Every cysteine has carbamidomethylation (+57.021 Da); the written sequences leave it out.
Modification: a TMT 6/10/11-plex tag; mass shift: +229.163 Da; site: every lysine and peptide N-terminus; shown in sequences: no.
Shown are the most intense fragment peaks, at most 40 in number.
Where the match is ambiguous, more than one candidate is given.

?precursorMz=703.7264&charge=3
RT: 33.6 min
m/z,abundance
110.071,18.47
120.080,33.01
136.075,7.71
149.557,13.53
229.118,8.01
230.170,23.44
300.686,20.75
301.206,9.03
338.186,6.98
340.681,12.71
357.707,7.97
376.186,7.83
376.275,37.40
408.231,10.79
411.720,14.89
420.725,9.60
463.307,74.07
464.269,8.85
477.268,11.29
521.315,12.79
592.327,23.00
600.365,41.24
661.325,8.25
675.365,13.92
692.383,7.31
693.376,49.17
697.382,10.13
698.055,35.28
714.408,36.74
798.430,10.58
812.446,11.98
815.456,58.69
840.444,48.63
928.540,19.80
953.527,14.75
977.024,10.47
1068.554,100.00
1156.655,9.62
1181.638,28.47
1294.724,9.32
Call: AYQTFIDLLTNHSK (confident, 99%)
Theoretical neutral mass: 2108.1672 Da | Precursor mass error: -4.6 ppm | Matched intensity: 89% | Bond coverage: 13 of 13 | Source protein: Protein CASP (CTHT_0067910, G0SGX5) | Protein positions: 86-99 | Species: Chaetomium thermophilum | Stretches of unproven order: none
Assigned peaks:
- Imm-H, 110.07
- Imm-F, 120.08
- Imm-Y, 136.08
- int. ID, 229.12
- tag ion, 230.17
- y_3++, 300.69
- b_1, 301.21
- y_4++, 357.71
- int. FID, 376.19
- y_1, 376.28
- y_5++, 408.23
- y_2, 463.31
- b_2, 464.27
- y_7++, 521.32
- b_3, 592.33
- y_3, 600.37
- b_4-H2O, 675.37
- b_4, 693.38
- y_4-NH3, 697.38
- precursor-NH3+++, 698.06
- y_4, 714.41
- y_5-NH3, 798.43
- a_5, 812.45
- y_5, 815.46
- b_5, 840.44
- y_6, 928.54
- b_6, 953.53
- b_7, 1068.55
- y_8, 1156.66
- b_8, 1181.64
- b_9, 1294.72

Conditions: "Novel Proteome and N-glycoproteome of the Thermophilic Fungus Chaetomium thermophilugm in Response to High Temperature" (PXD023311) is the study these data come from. Sample: Thermochaetoides thermophila. Conditions of this sample: strain: CGMCC 3.17990; material: mycelium; medium: CCM medium; time: 3 days growth; temperature: 30, 50 and 55 °C mixed in one TMT set; fraction: 8. Digestion: trypsin. Run on Q Exactive Plus, fragmented with HCD.